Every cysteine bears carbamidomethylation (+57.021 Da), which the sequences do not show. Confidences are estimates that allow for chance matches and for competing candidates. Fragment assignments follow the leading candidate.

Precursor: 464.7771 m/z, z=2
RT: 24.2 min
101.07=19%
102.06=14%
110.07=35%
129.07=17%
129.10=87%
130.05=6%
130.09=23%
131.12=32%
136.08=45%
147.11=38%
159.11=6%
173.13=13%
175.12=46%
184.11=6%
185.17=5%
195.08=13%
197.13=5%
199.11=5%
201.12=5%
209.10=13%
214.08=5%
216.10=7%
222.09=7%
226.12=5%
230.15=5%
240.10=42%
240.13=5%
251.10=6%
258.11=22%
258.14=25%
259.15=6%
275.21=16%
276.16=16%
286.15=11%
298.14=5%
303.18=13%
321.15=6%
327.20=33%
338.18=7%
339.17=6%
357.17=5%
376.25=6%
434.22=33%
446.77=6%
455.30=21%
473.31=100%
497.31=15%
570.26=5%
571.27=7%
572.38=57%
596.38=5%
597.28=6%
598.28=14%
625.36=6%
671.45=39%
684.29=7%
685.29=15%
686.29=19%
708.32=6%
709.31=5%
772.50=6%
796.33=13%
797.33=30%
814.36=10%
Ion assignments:
| m/z | ion |
|---|---|
| 147.11 | y1 |
| 275.21 | y2 |
| 376.25 | y3 |
| 473.31 | y4 |
| 572.38 | y5 |
| 671.45 | y6 |
| 772.50 | y7 |
| 258.11 | b2 |
| 357.17 | b3 |
| 129.10 | y1-H2O |
| 130.09 | y1-NH3 |
| 455.30 | y4-H2O |
| 240.10 | b2-H2O |
| 339.17 | b3-H2O |
| 129.07 | a1 |
| 327.20 | int PTK |
Best candidate: [+42.0106]-NTVVPTKK, high, 90%
Modifications: acetylation on the N-terminus | Matched intensity: 46% | From protein: Endoplasmic reticulum chaperone BiP (HSPA5, P11021) | Location: 440-447

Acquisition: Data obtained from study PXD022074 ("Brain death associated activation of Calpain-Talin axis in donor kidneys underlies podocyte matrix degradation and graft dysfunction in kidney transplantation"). Origin (species): Homo sapiens. Experimental condition: run type: fraction series; material: kidney cortex biopsy, pooled; fraction: gel slice 10. The digest was prepared with trypsin. Spectra from Q Exactive HF.